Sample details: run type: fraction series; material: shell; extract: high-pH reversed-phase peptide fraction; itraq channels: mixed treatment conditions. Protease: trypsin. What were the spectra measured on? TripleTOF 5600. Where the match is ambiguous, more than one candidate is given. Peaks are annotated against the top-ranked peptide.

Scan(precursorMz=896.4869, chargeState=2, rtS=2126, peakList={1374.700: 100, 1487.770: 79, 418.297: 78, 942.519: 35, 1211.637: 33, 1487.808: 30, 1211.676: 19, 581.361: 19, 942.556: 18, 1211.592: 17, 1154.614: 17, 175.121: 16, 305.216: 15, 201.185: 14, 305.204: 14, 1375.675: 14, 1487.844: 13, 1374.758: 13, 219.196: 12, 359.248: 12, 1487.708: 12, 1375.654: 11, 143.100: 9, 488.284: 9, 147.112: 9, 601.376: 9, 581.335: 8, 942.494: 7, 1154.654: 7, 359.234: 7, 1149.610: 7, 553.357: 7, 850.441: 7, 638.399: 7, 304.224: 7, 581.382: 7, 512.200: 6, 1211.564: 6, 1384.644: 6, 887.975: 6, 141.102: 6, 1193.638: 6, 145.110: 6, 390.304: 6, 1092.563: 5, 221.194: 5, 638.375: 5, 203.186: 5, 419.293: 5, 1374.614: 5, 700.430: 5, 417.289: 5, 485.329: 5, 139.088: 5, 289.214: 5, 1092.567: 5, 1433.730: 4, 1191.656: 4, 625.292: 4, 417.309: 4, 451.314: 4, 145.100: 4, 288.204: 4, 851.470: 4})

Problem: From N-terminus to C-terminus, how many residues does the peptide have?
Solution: It has 13 residues.

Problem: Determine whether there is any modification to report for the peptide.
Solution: Yes, record an iTRAQ 8-plex tag on the N-terminus.

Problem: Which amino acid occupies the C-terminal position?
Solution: Arginine (R)

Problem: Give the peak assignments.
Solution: 175.12 y1 +R, 288.20 y2 +L, 359.23 y3 +A, 488.28 y4 +E, 601.38 y5 +L, 700.43 y6 +V, 942.52 y8 +QN, 1154.61 y10 +PD, 1211.64 y11 +G, 1374.70 y12 +Y, 418.30 b1 +(itraq8)-I, 581.36 b2 +Y, 638.38 b3 +G, 1092.56 b7, 1433.73 b10 +VLE, 1193.64 y11-H2O, 1487.77 b11-NH3, 390.30 a1, 553.36 a2, 887.98 precursor-NH3^2+

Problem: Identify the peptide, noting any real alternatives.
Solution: {"(itraq8)-IYGPDQNVLEALR": "near certain, 99%"}

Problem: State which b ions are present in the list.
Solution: b1, b2, b3, b7 and b10.

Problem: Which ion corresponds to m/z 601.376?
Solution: The ion observed at m/z 601.376 is y5. It represents the last 5 residues (LEALR), charge 1+.

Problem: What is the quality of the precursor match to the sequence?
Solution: A theoretical m/z of 896.4990 puts the error at -13.4 ppm.

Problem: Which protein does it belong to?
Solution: glucan endo-1,3-beta-D-glucosidase (Ahy_B06g080309, A0A444YHM1), residues 66 to 78.